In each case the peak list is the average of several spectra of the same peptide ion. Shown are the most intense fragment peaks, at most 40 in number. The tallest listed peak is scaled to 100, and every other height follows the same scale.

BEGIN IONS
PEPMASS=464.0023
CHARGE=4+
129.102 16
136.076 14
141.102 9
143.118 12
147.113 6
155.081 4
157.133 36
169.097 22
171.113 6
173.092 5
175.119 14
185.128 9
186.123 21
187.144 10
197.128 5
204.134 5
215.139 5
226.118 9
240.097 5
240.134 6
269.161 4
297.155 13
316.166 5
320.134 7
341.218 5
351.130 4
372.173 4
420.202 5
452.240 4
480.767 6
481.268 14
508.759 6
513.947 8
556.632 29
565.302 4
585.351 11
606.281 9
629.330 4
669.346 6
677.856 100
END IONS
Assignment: ALGAK[+58.0055]PQINAEEEIRR
Estimated confidence: high, 90%
PTMs: carboxymethylation on K5
Monoisotopic mass: 1851.9803 Da
Share of listed intensity explained: 46%
Protein's organism: Escherichia coli
Explained peaks: int(LG-CO) at 143.118, a2+ at 157.133, int(LG) at 171.113, y1+ at 175.119, b2+ at 185.128, int(PQ) at 226.118, int(EEI) at 372.173, y11+++ at 452.240, y8++ at 508.759, y9++ at 565.302, y10++ at 629.330, y11-NH3++ at 669.346, y11++ at 677.856

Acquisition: The sample was taken from Escherichia coli. The experiment used HCD for fragmentation.